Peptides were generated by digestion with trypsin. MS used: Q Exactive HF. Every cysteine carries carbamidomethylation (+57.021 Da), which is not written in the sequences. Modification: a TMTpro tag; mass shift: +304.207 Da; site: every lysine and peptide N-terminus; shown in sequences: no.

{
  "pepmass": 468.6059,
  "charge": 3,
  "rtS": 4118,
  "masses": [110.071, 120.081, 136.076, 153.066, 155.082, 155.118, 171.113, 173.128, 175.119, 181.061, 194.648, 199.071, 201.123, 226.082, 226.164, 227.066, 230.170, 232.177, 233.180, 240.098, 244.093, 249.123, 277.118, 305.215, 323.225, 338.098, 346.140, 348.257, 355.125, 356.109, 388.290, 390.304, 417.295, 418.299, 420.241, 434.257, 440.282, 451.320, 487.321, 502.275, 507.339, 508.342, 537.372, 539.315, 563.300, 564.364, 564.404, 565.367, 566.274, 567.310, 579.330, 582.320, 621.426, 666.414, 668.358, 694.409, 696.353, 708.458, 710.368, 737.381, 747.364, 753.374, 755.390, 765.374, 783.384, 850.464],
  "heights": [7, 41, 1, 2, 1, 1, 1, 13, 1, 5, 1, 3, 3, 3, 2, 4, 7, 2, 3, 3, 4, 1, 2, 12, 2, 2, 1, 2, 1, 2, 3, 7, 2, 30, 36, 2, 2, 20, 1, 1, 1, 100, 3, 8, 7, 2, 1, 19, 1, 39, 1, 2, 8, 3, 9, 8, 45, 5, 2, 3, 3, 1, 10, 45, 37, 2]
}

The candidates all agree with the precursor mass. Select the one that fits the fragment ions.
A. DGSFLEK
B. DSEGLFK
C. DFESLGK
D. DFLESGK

C (DFESLGK). Match counts for b and y ions: 3 for A, 3 for B, 9 for C and 5 for D.

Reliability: 0.99
Peak labels:
ion	m/z
immonium F	120.081
int LG	171.113
int SL-CO	173.128
int SL	201.123
y1 2+	226.164
int FE-CO	249.123
int FE	277.118
intact tag	305.215
b1	420.241
y1	451.320
y2	508.342
a2	539.315
b2	567.310
y3	621.426
a3	668.358
b3	696.353
y4	708.458
a4	755.390
b4-H2O	765.374
b4	783.384